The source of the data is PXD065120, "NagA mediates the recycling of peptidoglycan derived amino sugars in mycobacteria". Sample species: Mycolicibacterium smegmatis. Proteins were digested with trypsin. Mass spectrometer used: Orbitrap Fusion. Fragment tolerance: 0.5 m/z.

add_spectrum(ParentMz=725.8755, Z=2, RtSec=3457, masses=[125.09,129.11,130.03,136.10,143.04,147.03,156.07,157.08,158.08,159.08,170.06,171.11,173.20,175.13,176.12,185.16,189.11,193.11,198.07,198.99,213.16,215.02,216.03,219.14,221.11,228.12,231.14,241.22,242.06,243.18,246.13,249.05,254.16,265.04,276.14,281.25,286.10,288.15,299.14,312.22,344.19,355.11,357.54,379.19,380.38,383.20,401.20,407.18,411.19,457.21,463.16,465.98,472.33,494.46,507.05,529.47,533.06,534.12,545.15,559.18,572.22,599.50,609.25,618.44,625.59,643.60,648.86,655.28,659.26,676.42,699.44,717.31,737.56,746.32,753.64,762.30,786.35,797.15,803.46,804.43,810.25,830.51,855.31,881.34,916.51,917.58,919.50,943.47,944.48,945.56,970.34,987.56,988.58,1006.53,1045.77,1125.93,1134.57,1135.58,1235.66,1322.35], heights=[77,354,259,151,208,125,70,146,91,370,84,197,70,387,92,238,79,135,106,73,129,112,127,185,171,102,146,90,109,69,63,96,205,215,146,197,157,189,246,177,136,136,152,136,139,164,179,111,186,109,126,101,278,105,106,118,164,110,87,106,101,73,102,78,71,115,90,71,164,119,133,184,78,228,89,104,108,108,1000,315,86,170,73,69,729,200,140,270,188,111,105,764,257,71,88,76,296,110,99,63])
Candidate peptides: {"GASTFALGSFTVHR": 0.99}
PTMs: none
Elemental formula: C65H99N19O19
Error: -0.0 ppm
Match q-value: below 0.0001
Measured neutral mass: 1449.736 Da
Ions assigned:
y1 +R	175.13
y2 +H	312.22
y3 +V	411.19
y5 +FT	659.26
y6 +S	746.32
y7 +G	803.46
y8 +L	916.51
y9 +A	987.56
y9²⁺	494.46
y10 +F	1134.57
y11 +T	1235.66
y11²⁺	618.44
b2 +GA	129.11
b3 +S	216.03
y1-H2O	157.08
y7-NH3	786.35
b3-H2O	198.07
b4-H2O	299.14
y7 iso1	804.43
y8 iso1	917.58
y9 iso1	988.58
y10 iso1	1135.58